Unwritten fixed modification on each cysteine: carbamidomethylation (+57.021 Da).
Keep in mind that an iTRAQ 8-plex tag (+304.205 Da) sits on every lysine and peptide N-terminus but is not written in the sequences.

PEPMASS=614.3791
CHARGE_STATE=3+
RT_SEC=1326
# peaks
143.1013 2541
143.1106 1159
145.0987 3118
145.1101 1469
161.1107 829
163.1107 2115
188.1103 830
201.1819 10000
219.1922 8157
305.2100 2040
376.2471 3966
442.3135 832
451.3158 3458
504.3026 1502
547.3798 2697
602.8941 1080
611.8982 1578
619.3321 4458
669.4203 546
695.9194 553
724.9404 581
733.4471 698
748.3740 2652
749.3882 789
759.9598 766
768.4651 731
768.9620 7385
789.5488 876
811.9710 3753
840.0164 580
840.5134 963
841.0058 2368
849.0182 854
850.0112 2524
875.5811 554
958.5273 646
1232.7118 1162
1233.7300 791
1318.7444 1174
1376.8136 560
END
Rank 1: AQDEPIKK
How sure: 99%
Other possibilities: nothing close
Formula: C61[13C]21H141N20[15N]3O23
Theoretical neutral mass: 1840.1186 Da
Precursor error: -1.7 ppm
Share of listed intensity explained: 33%
Backbone bonds with an ion: 6 of 7
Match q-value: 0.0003
Protein match: Large ribosomal subunit protein uL22 (C7M84_005505, A0A423THI6)
Protein positions: 160-167
Order taken from the database: P5-I6
Fragment ions: 619.33 [b3], 376.25 [b1], 451.32 [y1], 547.38 [y4 2+], 748.37 [b4], 305.21 [tag ion], 611.90 [y5 2+], 504.30 [b2], 602.89 [y5-H2O 2+], 442.31 [y2 2+], 733.45 [y7 2+], 958.53 [b6], 724.94 [y7-NH3 2+], 695.92 [b7 2+], 669.42 [y6 2+]

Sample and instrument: Source organism: Penaeus vannamei. Sample conditions: material: hepatopancreas; treatment: white spot syndrome virus infection; time: 12 h post infection. Cleaved with trypsin. The instrument used was Q Exactive HF.